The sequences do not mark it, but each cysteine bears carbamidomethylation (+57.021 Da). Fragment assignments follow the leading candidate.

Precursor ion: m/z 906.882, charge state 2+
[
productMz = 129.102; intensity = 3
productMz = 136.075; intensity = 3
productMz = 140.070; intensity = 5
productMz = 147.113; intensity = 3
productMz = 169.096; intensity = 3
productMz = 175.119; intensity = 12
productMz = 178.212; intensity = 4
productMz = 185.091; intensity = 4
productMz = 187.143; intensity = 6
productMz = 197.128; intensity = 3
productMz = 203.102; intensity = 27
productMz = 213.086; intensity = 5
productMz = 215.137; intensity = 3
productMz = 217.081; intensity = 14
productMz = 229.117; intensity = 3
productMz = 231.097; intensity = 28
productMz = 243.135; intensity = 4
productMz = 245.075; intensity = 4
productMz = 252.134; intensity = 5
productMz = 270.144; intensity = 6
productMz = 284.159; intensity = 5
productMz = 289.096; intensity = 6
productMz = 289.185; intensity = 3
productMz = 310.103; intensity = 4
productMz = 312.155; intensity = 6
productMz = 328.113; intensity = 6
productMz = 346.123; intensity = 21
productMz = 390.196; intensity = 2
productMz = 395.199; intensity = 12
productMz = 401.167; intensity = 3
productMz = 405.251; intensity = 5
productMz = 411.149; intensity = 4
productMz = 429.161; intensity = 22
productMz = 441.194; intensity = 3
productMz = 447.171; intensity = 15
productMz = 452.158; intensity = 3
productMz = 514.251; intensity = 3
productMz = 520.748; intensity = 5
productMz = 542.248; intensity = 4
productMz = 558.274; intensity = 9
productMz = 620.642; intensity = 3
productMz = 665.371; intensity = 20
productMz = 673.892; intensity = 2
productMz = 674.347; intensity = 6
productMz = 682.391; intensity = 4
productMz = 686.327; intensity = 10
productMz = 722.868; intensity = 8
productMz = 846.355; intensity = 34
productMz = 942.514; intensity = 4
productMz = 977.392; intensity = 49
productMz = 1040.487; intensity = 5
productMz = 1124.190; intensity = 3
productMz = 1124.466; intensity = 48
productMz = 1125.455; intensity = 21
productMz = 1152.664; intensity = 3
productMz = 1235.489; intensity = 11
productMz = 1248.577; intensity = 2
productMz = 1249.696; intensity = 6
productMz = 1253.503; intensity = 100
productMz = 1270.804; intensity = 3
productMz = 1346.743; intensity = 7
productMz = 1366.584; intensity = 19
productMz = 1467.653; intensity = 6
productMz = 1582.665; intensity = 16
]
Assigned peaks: 175.12 (y1 +R); 395.20 (y3 +GY); 558.27 (y4 +Y); 686.33 (y5 +Q); 846.36 (y6 +C); 977.39 (y7 +M); 1124.47 (y8 +F); 1253.50 (y9 +E); 1366.58 (y10 +I); 1467.65 (y11 +T); 1582.67 (y12 +D); 231.10 (b2 +TE); 346.12 (b3 +D); 447.17 (b4 +T); 1235.49 (y9-H2O); 213.09 (b2-H2O); 328.11 (b3-H2O); 429.16 (b4-H2O); 542.25 (b5-H2O); 203.10 (a2); 187.14 (int TI-CO); 197.13 (int TI-H2O); 215.14 (int TI); 217.08 (int DT); 243.14 (int IE); 245.08 (int ED); 289.10 (int CQ); 452.16 (int CQY); 136.08 (imm Y)
Proposed peptide: TEDTIEFMCQYGYR
Match probability: 99%
Competing matches: nothing close
Elemental formula: C78H113N19O27S2 | Share of listed intensity explained: 74% | Cleavages seen: 11 of 13 | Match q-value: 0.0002 | Measured neutral mass: 1811.749 Da | Stretches of unproven order: T1-E2, G12-Y13

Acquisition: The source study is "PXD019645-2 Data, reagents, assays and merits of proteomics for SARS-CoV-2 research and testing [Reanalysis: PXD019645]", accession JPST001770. Proteins were digested with trypsin. Data were collected on Orbitrap Fusion Lumos.